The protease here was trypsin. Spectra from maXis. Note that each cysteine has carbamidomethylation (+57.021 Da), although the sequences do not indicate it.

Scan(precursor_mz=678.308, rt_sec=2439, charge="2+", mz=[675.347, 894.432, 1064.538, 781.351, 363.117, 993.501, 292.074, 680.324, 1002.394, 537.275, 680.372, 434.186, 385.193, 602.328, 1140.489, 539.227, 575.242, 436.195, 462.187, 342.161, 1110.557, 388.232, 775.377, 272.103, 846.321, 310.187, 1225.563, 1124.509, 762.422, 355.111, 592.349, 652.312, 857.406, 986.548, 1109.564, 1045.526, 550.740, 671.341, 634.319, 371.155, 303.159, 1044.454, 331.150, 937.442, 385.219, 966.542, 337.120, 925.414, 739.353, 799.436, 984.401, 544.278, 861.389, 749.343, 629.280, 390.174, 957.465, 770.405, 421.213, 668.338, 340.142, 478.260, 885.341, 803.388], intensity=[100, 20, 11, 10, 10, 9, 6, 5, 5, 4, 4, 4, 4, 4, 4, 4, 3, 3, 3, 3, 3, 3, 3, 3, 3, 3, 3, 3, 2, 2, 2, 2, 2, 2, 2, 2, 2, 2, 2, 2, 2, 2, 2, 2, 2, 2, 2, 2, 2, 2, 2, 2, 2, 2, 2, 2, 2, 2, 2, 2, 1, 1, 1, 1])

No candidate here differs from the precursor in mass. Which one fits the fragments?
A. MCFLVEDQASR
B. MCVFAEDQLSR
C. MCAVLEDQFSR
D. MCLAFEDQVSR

C, peptide MCAVLEDQFSR.

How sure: 99%
Annotation: 537.28 y4; 652.31 y5; 781.35 y6; 894.43 y7; 993.50 y8; 1064.54 y9; 292.07 b2; 363.12 b3; 462.19 b4; 434.19 a4